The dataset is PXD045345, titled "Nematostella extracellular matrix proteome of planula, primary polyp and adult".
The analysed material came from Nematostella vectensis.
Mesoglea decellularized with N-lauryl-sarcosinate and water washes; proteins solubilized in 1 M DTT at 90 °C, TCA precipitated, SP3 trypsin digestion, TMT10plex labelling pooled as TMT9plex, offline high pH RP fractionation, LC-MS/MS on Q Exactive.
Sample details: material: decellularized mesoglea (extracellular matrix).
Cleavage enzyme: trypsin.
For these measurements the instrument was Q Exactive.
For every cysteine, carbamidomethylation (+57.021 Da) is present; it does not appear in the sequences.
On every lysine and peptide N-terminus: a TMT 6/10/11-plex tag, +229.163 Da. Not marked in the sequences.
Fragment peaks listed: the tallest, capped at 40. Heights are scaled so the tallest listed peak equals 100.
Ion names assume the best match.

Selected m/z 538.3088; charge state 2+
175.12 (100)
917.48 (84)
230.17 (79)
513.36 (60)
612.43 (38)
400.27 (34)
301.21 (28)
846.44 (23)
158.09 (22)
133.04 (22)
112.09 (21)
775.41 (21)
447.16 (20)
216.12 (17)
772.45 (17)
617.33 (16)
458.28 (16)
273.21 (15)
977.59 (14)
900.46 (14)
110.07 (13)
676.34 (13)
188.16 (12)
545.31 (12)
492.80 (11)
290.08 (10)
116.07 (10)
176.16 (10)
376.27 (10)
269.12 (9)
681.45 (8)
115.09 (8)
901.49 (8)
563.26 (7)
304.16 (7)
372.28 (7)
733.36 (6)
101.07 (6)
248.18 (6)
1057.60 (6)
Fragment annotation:
175.12  y1
304.16  y2
563.26  y4
676.34  y5
775.41  y6
301.21  b1
400.27  b2
513.36  b3
612.43  b4
772.45  b5
901.49  b6
158.09  y1-NH3
447.16  y3-NH3
273.21  a1
372.28  a2
290.08  internal CE
112.09  immonium R-NH3
133.04  immonium C(cam)
230.17  whole tag
Proposed sequence: AVLVCER
Conf.: 99%
Theoretical neutral mass: 1074.6059 Da; Precursor error: -2.6 ppm; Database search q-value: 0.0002; Protein match: Clu domain-containing protein (NEMVEDRAFT_v1g60050, A7RFD0); Protein positions: 966-972; Species: Nematostella vectensis; Observed mass: 1074.603 Da